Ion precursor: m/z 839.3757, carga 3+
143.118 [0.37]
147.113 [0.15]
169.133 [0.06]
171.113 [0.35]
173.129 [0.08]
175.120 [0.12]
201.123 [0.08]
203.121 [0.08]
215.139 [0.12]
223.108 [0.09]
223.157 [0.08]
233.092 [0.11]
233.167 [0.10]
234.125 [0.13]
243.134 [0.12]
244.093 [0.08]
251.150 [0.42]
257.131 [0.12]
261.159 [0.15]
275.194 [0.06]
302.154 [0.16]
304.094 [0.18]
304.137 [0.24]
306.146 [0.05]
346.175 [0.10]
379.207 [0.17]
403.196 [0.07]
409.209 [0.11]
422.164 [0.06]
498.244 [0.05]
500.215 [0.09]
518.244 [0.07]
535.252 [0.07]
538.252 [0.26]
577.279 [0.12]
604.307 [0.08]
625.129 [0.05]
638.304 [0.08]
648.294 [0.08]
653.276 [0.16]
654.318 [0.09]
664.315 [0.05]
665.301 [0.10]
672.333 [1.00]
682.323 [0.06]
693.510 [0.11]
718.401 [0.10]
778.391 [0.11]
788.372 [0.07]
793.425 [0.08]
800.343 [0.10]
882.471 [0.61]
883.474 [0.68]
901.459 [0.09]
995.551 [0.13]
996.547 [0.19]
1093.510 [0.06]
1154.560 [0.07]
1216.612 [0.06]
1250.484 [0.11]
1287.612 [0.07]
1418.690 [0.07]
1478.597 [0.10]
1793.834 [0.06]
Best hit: AVMVSHYIHDLSSEM(+15.99)FN(+0.98)EFDK
Match confidence: firm
Formula: C111H162N26O37S2 | Monoisotopic mass: 2515.1036 Da | Explained intensity: 23% | Bond coverage: 12 of 20 | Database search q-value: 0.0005
Annotated peaks:
ion	m/z
a2	143.118
y1	147.113
b2	171.113
b3	302.154
y3	409.209
y4	538.252
b10++	577.279
y5	653.276
b7	788.372
y6	800.343
b8	901.459
y10	1250.484
y12	1478.597

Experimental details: Organism: Bos taurus. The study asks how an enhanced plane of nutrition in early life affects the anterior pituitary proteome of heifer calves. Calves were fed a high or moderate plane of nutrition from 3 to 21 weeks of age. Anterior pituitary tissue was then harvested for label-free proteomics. Experimental condition: material: anterior pituitary; time: 21 weeks of age. The peptides come from proteins digested with trypsin. Recorded with HCD fragmentation (instrument: Q Exactive HF).